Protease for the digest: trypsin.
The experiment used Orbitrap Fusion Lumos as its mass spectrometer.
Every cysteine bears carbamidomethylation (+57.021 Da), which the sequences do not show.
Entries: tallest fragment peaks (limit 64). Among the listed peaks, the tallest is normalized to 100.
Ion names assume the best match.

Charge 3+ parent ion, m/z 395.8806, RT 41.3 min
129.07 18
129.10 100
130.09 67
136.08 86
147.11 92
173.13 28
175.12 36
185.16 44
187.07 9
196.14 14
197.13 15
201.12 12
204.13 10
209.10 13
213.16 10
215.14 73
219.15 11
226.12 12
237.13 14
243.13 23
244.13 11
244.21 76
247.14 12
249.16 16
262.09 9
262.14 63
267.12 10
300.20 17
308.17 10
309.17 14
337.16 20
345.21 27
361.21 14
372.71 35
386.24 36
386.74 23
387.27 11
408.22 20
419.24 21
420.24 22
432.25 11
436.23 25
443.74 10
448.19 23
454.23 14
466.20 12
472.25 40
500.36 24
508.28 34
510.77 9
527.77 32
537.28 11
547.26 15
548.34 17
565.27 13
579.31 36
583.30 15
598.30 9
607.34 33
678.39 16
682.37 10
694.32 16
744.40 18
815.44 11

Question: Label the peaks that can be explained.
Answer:
y1: 147.11
y2: 262.14
y3: 361.21
y4: 508.28
y5: 607.34
y6: 744.40
y6++: 372.71
y7: 815.44
y7++: 408.22
y8++: 443.74
y9++: 472.25
b2: 243.13
y1-H2O: 129.10
y1-NH3: 130.09
y2-H2O: 244.13
y10-H2O++: 527.77
a2: 215.14
internal AHV: 308.17
internal GAAH: 337.16

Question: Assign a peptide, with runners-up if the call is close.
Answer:
  LEGAAHVFVDK (prob. 99%)

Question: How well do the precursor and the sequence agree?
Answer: The m/z calculates to 395.8803, so the error is +0.8 ppm.

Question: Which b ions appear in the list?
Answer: b2.

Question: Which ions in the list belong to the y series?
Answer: y1, y2, y3, y4, y5, y6, y7, y8 and y9.

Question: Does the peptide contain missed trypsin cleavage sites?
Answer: None present.